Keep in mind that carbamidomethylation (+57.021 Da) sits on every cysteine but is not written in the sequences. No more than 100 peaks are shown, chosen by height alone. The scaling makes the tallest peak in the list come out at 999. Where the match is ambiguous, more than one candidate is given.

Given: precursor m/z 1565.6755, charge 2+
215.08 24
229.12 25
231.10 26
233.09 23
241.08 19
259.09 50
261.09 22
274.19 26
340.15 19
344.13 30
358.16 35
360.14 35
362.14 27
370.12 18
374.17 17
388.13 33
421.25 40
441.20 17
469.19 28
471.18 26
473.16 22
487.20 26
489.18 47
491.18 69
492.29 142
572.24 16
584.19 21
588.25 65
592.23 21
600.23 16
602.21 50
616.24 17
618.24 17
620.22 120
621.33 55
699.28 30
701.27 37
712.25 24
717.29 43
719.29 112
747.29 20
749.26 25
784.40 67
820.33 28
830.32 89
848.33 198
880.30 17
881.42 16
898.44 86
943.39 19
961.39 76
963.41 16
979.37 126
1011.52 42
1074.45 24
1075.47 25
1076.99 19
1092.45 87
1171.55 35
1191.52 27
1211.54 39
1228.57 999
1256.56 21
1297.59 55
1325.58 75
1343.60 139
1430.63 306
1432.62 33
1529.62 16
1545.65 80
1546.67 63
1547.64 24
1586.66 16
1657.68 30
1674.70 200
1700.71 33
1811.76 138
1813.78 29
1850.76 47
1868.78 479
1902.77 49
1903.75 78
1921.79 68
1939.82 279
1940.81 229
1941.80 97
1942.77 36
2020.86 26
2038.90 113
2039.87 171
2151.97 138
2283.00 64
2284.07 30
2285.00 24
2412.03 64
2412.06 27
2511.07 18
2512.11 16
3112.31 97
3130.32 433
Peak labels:
274.19 y2 +VR
421.25 y3 +F
492.29 y4 +A
621.33 y5 +E
784.40 y6 +Y
898.44 y7 +N
1011.52 y8 +I
1171.55 y9 +C
1228.57 y10 +G
1343.60 y11 +N[+0.9840]
1430.63 y12 +S
1545.65 y13 +D
1674.70 y14 +E
1811.76 y15 +H
1868.78 y16 +G
1939.82 y17 +A
2038.90 y18 +V
2151.97 y19 +L
2283.00 y20 +M
2412.06 y21 +E
233.09 b2 +MT
362.14 b3 +E
491.18 b4 +E
620.22 b5 +E
719.29 b6 +V
848.33 b7 +E
979.37 b8 +M
1092.45 b9 +L
1191.52 b10 +V
1700.71 b15
1902.77 b17 +SN[+0.9840]
881.42 y7-17
1211.54 y10-17
1325.58 y11-18
1657.68 y14-17
1850.76 y16-18
1921.79 y17-18
2020.86 y18-18
215.08 b2-18
344.13 b3-18
473.16 b4-18
602.21 b5-18
701.27 b6-18
830.32 b7-18
1074.45 b9-18
1942.77 b18-17
592.23 a5
820.33 a7
3130.32 p
229.12 EV internal
231.10 TE internal
241.08 EE-18 internal
259.09 EE internal
261.09 EM internal
340.15 EEV-18 internal
358.16 EEV internal
360.14 TEE internal
370.12 EEE-18 internal
374.17 EML internal
388.13 EEE internal
487.20 EEEV internal
489.18 TEEE internal
1546.67 y13 13C
1940.81 y17 13C
Possible sequences:
- MTEEEVEMLVAGHEDSN[+0.9840]GCINYEAFVR 99%
Theoretical neutral mass: 3129.3366 Da
Intensity explained: 82%
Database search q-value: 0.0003
Observed mass: 3129.336 Da

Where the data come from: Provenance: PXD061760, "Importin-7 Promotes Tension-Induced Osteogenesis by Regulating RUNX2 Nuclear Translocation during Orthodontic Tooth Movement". The sample derives from Rattus norvegicus. Experimental condition: material: bone marrow mesenchymal stem cells (lysate); pull-down: anti-IPO7 antibody; extract: immunoprecipitate. Digestion: trypsin. The instrument in this experiment was Q Exactive. Processing: isotope clusters collapsed and converted to charge 1; other peaks left as measured.